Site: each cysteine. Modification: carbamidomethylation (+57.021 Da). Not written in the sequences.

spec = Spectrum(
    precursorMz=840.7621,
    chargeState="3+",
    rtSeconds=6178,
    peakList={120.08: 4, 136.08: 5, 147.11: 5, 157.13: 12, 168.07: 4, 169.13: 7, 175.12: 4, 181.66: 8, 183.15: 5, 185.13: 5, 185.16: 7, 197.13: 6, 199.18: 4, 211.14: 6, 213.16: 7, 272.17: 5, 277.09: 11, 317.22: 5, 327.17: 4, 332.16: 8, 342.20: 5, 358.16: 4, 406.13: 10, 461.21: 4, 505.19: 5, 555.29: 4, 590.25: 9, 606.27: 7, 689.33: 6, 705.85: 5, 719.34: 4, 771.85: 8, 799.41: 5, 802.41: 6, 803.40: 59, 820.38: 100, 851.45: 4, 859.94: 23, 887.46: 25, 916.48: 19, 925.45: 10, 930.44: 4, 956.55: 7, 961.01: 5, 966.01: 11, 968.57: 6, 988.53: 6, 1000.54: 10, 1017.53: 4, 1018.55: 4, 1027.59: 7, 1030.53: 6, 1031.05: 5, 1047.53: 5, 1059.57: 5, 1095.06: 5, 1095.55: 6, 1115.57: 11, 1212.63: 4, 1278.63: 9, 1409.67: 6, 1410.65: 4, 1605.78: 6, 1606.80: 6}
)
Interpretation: AIM[Oxidation]EEVLLPVMYDIPSRDDVAK
Probability correct: 99%
Mods: oxidation on M3
Elemental formula: C111H182N26O36S2
Theoretical neutral mass: 2519.2651 Da
Error: -0.3 ppm
Cleavages seen: 14 of 21
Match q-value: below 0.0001
Observed mass: 2519.264 Da
Stretches of unproven order: A1-I2, P9-V10, P15-D19, V20-A21
Fragment matches:
  136.08 immonium Y
  147.11 y1
  157.13 a2
  169.13 internal-PV-CO
  183.15 internal-LP-CO
  185.13 b2
  185.16 internal-VL-CO
  197.13 internal-PV
  211.14 internal-LP
  213.16 internal-VL
  277.09 internal-M[Oxidation]E
  317.22 y3
  332.16 b3
  342.20 internal-EVL
  358.16 internal-EEV
  406.13 internal-M[Oxidation]EE
  461.21 b4
  505.19 internal-M[Oxidation]EEV
  590.25 b5
  719.34 internal-PVMYDI
  802.41 b7
  803.40 y14^2
  859.94 y15^2
  887.46 y8
  916.48 y16^2
  966.01 y17^2
  1000.54 y9
  1030.53 y18^2
  1095.06 y19^2
  1115.57 y10
  1278.63 y11
  1409.67 y12
  1605.78 y14

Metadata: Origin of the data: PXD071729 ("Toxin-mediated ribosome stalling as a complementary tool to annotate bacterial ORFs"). In terms of species, the sample is from Mycobacterium tuberculosis H37Rv. Proteolytic enzyme: trypsin. The data come from Orbitrap Eclipse.